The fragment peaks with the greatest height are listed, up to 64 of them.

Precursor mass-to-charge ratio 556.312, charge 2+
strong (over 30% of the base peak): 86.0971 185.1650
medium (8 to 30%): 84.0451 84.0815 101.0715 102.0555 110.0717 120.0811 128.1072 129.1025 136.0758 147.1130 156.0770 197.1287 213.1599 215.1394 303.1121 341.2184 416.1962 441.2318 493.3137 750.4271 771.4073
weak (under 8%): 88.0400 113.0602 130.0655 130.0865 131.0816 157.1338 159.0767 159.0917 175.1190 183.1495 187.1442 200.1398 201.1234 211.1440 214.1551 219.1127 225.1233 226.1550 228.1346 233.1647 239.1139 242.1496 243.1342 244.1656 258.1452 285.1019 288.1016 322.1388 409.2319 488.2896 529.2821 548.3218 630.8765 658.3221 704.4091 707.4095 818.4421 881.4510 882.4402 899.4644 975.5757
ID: LVQLEILM(ox)H, secure
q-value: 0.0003 | Precursor neutral mass: 1110.609 Da | Order not shown by the fragments: L1-V2
Peak labels:
84.0451  Imm-E-H2O
86.0971  Imm-L/I
101.0715  Imm-Q
102.0555  Imm-E
110.0717  Imm-H
156.0770  y1
185.1650  a2
200.1398  internal VQ-CO
213.1599  b2
214.1551  internal QL-CO
215.1394  internal LE-CO
225.1233  internal LE-H2O
228.1346  internal VQ
239.1139  y2-CH4SO
242.1496  internal QL
243.1342  internal LE
285.1019  y2-H2O
303.1121  y2
341.2184  b3
416.1962  y3
441.2318  y7-H2O++
529.2821  y4
658.3221  y5
707.4095  y6-CH4SO
771.4073  y6
881.4510  y7-H2O
882.4402  y7-NH3
899.4644  y7

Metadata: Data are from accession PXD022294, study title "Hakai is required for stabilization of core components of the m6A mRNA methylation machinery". The biological material was derived from Drosophila melanogaster. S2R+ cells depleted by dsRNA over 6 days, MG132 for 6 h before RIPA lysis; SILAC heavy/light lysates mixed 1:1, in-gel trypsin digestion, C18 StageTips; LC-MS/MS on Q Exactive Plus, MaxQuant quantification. Digestion enzyme: trypsin. MS/MS on Q Exactive Plus, fragmentation by HCD.